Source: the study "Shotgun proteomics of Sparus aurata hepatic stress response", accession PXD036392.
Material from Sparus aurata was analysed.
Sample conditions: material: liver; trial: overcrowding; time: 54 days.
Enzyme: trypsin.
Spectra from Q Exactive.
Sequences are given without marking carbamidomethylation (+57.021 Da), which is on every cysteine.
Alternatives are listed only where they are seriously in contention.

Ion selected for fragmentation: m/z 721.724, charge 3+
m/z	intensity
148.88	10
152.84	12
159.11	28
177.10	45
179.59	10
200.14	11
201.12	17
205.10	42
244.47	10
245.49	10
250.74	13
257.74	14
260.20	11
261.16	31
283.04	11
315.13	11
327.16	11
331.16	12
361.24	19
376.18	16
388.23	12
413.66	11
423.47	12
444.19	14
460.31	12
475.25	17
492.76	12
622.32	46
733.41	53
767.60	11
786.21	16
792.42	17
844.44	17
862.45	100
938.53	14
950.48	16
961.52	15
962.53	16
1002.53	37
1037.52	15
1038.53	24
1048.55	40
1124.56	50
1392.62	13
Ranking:
1) VGGM[+15.9949]TKPTTLISVEGDTVTLK: 90%
PTMs: oxidation on M4
Elemental formula: C93H163N23O33S
Matched intensity: 39%
Neutral mass: 2162.150 Da
Order taken from the database: V1-L10, G15-T17, L20-K21
Ions assigned: 260.20 is y2; 361.24 is y3; 460.31 is y4; 733.41 is y7; 862.45 is y8; 961.52 is y9; 1048.55 is y10; 1002.53 is b10; 844.44 is y8-H2O; 444.19 is b5-H2O; 938.53 is b10-CH4SO; 492.76 is b10-H2O++; 962.53 is y9 isotope